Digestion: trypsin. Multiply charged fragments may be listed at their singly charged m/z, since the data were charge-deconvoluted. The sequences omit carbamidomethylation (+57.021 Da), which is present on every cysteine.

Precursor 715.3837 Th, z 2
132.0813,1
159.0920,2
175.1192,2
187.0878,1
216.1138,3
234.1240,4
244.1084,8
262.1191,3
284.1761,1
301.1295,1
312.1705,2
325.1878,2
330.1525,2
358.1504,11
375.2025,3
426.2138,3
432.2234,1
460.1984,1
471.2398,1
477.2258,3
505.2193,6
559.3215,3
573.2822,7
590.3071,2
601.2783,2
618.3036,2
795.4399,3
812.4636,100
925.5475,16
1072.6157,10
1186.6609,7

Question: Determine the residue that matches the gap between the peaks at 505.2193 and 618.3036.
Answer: A residue mass of 113.0841, that of leucine or isoleucine (L/I), matches the observed gap of 113.0843.

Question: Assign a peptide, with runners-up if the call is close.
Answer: GWNFLPGVALAER [firm]

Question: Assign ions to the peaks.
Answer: {"immonium W": 159.0920, "y1+": 175.1192, "a2+": 216.1138, "internal NF-CO": 234.1240, "b2+": 244.1084, "internal NF": 262.1191, "internal WN": 301.1295, "internal PGVA": 325.1878, "a3+": 330.1525, "b3+": 358.1504, "y3+": 375.2025, "a4+": 477.2258, "b4+": 505.2193, "y5+": 559.3215, "a5+": 590.3071, "b5-NH3+": 601.2783, "b5+": 618.3036, "y8-NH3+": 795.4399, "y8+": 812.4636, "y9+": 925.5475, "y10+": 1072.6157, "y11+": 1186.6609}

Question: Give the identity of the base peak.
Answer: m/z 812.4636 is due to y8+, that is, the last 8 residues (PGVALAER), charge 1+.

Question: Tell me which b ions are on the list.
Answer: b2, b3, b4 and b5.